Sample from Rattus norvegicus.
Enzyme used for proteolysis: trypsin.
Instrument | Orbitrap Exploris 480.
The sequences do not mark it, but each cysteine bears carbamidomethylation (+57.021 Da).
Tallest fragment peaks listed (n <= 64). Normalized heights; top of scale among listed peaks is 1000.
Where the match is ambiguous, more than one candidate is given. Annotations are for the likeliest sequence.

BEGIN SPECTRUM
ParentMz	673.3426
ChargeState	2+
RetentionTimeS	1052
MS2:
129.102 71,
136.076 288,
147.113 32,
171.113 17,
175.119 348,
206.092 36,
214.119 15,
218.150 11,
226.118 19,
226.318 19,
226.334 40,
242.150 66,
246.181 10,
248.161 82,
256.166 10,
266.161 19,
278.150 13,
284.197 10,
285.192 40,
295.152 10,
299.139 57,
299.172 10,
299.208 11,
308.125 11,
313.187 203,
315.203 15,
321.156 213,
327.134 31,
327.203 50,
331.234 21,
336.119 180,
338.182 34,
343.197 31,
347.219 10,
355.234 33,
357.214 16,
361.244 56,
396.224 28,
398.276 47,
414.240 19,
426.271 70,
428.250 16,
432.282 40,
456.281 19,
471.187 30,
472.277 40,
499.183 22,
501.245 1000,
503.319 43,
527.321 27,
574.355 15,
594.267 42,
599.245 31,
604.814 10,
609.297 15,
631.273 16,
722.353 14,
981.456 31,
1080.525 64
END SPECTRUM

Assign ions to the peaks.
175.119	y1
722.353	y6
981.456	y8
1080.525	y9
604.814	y10²⁺
266.161	b2
347.219	b3-H2O
299.172	int VAQ
136.076	immonium Y

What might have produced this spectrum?
1. HKVCVAQGYQR (0.98)

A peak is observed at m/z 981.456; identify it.
Identity of m/z 981.456: y8 - the last 8 residues (CVAQGYQR), charge 1+.

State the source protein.
SPARC/osteonectin, cwcv and kazal like domains proteoglycan 2 (Spock2, A0ABK0M3A9), residues 98 to 108.

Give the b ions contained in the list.
b2.